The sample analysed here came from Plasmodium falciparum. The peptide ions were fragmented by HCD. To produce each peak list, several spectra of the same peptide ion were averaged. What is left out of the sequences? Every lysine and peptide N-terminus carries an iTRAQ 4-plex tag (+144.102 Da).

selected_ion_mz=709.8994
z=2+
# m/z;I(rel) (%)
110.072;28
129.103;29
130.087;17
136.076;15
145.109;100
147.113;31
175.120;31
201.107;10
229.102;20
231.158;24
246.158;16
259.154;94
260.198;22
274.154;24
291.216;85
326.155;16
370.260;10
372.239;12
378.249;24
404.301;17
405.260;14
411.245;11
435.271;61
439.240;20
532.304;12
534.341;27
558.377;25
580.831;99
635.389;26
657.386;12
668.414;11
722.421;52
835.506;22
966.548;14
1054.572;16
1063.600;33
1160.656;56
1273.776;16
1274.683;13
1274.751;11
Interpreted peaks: cleaved tag (145.109); internal PM-28 (201.107); internal PM (229.102); a_1 (231.158); b_1 (259.154); y_1 (291.216); internal PPM (326.155); y_2 (378.249); y_3 (435.271); internal PPMI (439.240); y_9^2 (532.304); y_4 (534.341); y_10^2 (580.831); y_5 (635.389); y_6 (722.421); y_7 (835.506); y_8 (966.548); y_9 (1063.600); y_10 (1160.656)
Ranking:
* NPPMISTVGSK	0.99
Modified residues: only the fixed ones
Explained intensity: 67%
Bond coverage: 10 of 10
Residues the ladder does not order: none